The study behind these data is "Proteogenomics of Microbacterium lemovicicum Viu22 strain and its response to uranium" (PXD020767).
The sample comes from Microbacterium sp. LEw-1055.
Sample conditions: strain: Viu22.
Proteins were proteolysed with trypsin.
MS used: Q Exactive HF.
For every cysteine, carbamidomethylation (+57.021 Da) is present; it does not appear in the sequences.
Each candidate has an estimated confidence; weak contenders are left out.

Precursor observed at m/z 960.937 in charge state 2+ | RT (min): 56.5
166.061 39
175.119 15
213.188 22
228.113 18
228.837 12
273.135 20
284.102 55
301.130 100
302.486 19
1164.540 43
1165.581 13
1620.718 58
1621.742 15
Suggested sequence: YHPTEEPSFIEVDSDR 0.60
Observed mass: 1919.859 Da
Marked peaks: {"175.119": "y(1)", "273.135": "a(2)", "301.130": "b(2)", "1164.540": "y(10)", "1620.718": "y(14)"}